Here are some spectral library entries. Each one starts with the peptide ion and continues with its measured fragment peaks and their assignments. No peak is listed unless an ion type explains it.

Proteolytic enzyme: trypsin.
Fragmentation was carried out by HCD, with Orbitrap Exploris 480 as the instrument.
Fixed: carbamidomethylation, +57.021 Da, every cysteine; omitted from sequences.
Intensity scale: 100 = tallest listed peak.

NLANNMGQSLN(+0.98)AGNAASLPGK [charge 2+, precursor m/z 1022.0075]
101.071	6	imm. Q
129.103	12	y1-H2O
147.113	8	y1
200.140	14	a2
204.135	7	y2
228.135	20	b2
299.171	10	b3
301.187	100	y3
414.272	11	y4
501.304	10	y5
510.230	6	b5-NH3
527.258	5	b5
572.344	9	y6
641.272	7	b6-NH3
643.378	6	y7
658.302	7	b6
814.445	12	y9
885.481	9	y10
1000.508	22	y11
1013.500	7	precursor-NH3++
1113.595	10	y12
1200.630	18	y13
1368.688	4	y15-NH3
1385.717	20	y15
1516.737	6	y16
1630.795	4	y17
1744.847	6	y18
Confidence: fairly high, 95%

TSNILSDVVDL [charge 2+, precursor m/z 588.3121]
132.102	59	y1
161.093	4	a2
183.113	6	LS-H2O internal
187.108	17	DV-CO internal
189.087	6	b2
199.143	3	VV internal
200.139	5	NI-CO internal
201.123	37	LS internal
215.103	32	DV internal
228.135	5	NI internal
229.118	20	y2-H2O
247.129	100	y2
285.121	6	b3-H2O
302.134	19	SDV internal
303.130	26	b3
314.171	6	DVV internal
315.166	7	SNI internal
316.152	4	LSD internal
346.197	9	y3
388.218	16	a4
398.208	5	b4-H2O
401.204	8	SDVV internal
415.221	8	LSDV internal
416.214	38	b4
428.251	4	SNIL internal
501.304	5	a5
511.286	6	b5-H2O
512.276	5	b5-NH3
529.298	20	b5
616.332	5	b6
629.315	5	y6-H2O
713.343	9	b7-H2O
731.358	23	b7
802.435	5	a8
812.418	8	b8-H2O
813.406	14	b8-NH3
830.425	20	b8
929.494	4	b9
Confidence: high, 99%

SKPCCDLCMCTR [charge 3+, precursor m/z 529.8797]
104.053	14	imm. M
133.043	44	imm. C(cam)
175.119	13	y1
198.123	7	b2-H2O
216.134	32	b2
230.096	6	PC-CO internal
258.091	13	PC internal
276.066	3	CD internal
276.167	10	y2
284.123	4	y4++
292.079	3	CM internal
364.138	13	y5++
374.642	8	b6++
418.121	5	PCC internal
419.173	3	y3-NH3
436.198	47	y3
533.149	44	PCCD internal
567.237	88	y4
638.225	3	y9++
646.232	12	PCCDL internal
686.750	19	y10++
710.242	6	y5-NH3
727.269	100	y5
748.272	40	b6
833.362	3	a7
840.354	12	y6
844.335	3	b7-NH3
861.360	16	b7
955.374	5	y7
1021.392	6	b8
1115.410	8	y8
1275.444	4	y9
Confidence: high, 98%

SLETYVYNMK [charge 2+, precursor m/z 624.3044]
102.055	28	imm. E
104.053	9	imm. M
129.103	78	y1-H2O
136.076	54	imm. Y
147.113	14	y1
173.129	100	a2
201.124	47	b2
392.197	11	y3
555.260	24	y4
654.328	20	y5
817.393	19	y6
918.440	30	y7
1029.479	8	y8-H2O
1047.487	31	y8
Confidence: high, 99%

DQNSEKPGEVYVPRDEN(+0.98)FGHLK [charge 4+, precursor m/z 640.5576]
101.071	11	imm. Q
102.055	22	imm. E
110.072	15	imm. H
120.081	20	imm. F
129.103	100	y1-H2O
130.087	13	y1-NH3
136.076	24	imm. Y
147.113	40	y1
226.083	12	b2-H2O
227.066	20	b2-NH3
244.093	51	b2
260.198	14	y2
601.349	20	y5
607.303	47	y10++
656.839	16	y11++
662.675	15	y17+++
734.701	28	y19+++
738.368	52	y12++
772.716	96	y20+++
787.903	15	y13++
880.933	11	y15++
929.463	87	y16++
Confidence: fairly high, 95%